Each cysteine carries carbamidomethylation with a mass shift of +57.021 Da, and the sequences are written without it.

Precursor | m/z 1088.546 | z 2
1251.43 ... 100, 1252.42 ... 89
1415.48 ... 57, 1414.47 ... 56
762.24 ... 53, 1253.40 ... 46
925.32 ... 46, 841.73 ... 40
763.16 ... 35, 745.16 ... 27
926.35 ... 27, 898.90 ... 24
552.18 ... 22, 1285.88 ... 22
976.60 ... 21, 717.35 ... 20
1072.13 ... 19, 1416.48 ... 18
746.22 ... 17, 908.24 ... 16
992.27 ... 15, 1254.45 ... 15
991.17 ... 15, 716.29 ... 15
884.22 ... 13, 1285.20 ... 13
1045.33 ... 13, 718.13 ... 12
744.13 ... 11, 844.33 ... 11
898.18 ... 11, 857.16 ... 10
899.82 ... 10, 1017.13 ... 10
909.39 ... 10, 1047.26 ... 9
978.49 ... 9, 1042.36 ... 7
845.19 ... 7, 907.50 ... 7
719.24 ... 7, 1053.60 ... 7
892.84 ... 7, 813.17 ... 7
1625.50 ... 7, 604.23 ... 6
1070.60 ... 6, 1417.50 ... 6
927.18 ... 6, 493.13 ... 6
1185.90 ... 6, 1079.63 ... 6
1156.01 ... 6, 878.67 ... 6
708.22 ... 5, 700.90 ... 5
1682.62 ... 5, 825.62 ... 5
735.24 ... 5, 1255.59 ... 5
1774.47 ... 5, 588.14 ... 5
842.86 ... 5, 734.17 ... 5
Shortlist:
1. [Gln->pyro-Glu]-QIGVNGPIYPYFQQGQLDR (prob. 99%)
Modified residues: cyclisation to pyroglutamate on the N-terminus | Chemical formula: C100H146N26O29 | Monoisotopic mass: 2175.0749 Da | Explained intensity: 60% | Neutral mass: 2175.077 Da | Order not fixed by the main ion series: Q1-I2, G3-V4, P7-I8, P10-Y11, G15-R19
Annotation:
1251.43 ... 100 y(10), 1252.42 ... 89 y(10) 13C
1415.48 ... 57 y(11) 13C, 1414.47 ... 56 y(11)
762.24 ... 53 b(8), 1253.40 ... 46 n/a
925.32 ... 46 b(9), 841.73 ... 40 y(14)^2
763.16 ... 35 n/a, 745.16 ... 27 b(8)-NH3
926.35 ... 27 b(9) 13C, 898.90 ... 24 n/a
552.18 ... 22 b(6), 1285.88 ... 22 n/a
976.60 ... 21 y(17)^2, 717.35 ... 20 n/a
1072.13 ... 19 n/a, 1416.48 ... 18 n/a
746.22 ... 17 b(8)-NH3 13C, 908.24 ... 16 b(9)-NH3
992.27 ... 15 n/a, 1254.45 ... 15 n/a
991.17 ... 15 y(8), 716.29 ... 15 y(6)
884.22 ... 13 n/a, 1285.20 ... 13 n/a
1045.33 ... 13 n/a, 718.13 ... 12 n/a
744.13 ... 11 b(8)-H2O, 844.33 ... 11 y(7)
898.18 ... 11 y(15)^2, 857.16 ... 10 n/a
899.82 ... 10 n/a, 1017.13 ... 10 n/a
909.39 ... 10 b(9)-NH3 13C, 1047.26 ... 9 n/a
978.49 ... 9 n/a, 1042.36 ... 7 n/a
845.19 ... 7 y(7) 13C, 907.50 ... 7 b(9)-H2O
719.24 ... 7 n/a, 1053.60 ... 7 n/a
892.84 ... 7 n/a, 813.17 ... 7 n/a
1625.50 ... 7 n/a, 604.23 ... 6 n/a
1070.60 ... 6 n/a, 1417.50 ... 6 n/a
927.18 ... 6 n/a, 493.13 ... 6 n/a
1185.90 ... 6 n/a, 1079.63 ... 6 prec-H2O^2
1156.01 ... 6 n/a, 878.67 ... 6 n/a
708.22 ... 5 n/a, 700.90 ... 5 n/a
1682.62 ... 5 n/a, 825.62 ... 5 n/a
735.24 ... 5 n/a, 1255.59 ... 5 n/a
1774.47 ... 5 n/a, 588.14 ... 5 y(5)
842.86 ... 5 n/a, 734.17 ... 5 a(8)

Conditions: The digest was prepared with trypsin. Peptides were fragmented with CID. Fragment masses are of low resolution, good to about 0.5 m/z.